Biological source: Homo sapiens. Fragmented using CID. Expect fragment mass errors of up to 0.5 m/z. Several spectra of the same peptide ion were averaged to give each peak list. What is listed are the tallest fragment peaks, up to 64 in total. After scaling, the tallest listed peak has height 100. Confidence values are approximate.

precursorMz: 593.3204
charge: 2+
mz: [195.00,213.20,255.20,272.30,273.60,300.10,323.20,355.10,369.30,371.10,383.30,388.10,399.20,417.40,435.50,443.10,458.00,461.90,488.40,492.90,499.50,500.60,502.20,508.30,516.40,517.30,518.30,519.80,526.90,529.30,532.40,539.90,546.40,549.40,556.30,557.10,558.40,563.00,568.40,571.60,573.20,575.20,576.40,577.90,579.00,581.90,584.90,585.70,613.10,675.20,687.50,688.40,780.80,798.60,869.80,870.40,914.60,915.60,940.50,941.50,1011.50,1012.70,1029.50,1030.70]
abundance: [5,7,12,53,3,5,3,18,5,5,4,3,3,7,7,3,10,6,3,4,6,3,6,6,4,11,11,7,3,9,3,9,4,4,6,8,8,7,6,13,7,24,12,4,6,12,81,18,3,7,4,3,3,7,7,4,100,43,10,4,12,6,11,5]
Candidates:
#1 RDPAATSVAAAR [99%]
Modifications: none
Monoisotopic mass: 1184.6262 Da
Intensity explained: 40%
Species: Homo sapiens
Order not shown by the fragments: A4-V8
Peaks accounted for: 255.20 b2-NH3+, 272.30 b2+, 369.30 b3+, 458.00 y10++, 556.30 y6-H2O+, 798.60 b8+, 914.60 y10+, 915.60 y10+ isotope, 940.50 b10+, 941.50 b10+ isotope, 1011.50 b11+, 1029.50 y11+, 1030.70 y11+ isotope